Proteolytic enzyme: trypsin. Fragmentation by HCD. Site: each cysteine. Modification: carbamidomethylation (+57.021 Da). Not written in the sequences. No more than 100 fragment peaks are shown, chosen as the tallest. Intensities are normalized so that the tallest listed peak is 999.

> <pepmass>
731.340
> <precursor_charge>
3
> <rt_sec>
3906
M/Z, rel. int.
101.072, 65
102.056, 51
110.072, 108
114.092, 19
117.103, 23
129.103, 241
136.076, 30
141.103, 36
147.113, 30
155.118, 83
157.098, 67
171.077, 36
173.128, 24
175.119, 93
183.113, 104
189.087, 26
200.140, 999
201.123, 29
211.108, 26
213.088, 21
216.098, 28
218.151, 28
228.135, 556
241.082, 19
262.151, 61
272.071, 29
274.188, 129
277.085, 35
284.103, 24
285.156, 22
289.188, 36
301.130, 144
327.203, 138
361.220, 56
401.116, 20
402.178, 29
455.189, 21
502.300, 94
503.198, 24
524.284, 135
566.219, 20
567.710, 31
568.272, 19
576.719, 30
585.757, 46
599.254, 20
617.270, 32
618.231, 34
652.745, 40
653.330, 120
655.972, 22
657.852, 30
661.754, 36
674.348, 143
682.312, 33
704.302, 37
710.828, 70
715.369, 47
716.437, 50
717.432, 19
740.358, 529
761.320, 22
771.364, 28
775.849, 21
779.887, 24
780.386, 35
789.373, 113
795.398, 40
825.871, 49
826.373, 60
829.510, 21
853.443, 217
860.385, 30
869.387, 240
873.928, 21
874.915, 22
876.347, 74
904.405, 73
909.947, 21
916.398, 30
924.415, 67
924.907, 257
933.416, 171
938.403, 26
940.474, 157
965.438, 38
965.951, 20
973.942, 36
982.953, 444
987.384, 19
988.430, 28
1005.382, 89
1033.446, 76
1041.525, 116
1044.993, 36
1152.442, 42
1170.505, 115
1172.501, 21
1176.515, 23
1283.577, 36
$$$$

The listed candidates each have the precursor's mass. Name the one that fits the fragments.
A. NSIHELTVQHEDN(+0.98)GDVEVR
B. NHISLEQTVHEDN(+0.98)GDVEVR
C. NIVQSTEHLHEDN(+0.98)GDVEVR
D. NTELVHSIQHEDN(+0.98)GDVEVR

It is C, NIVQSTEHLHEDN(+0.98)GDVEVR.

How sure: 90%
Interpreted peaks: 200.140: a2, 228.135: b2, 982.953: y17++, 924.907: y16-NH3++, 869.387: y15++, 933.416: y16++, 674.348: y6, 327.203: b3, 524.284: b5-H2O, 274.188: y2, 1170.505: y10, 789.373: y7, 110.072: imm. H, 502.300: y4, 175.119: y1, 1033.446: y9, 904.405: y8, 710.828: y12++, 924.415: y16-H2O++, 101.072: imm. Q, 826.373: y14++ M+1, 102.056: imm. E, 825.871: y14++, 585.757: y10++, 973.942: y17-H2O++, 171.077: internal ST-H2O, 860.385: y15-H2O++, 216.098: internal QS, 771.364: y7-H2O, 211.108: b2-NH3, 189.087: internal ST, 455.189: internal STEH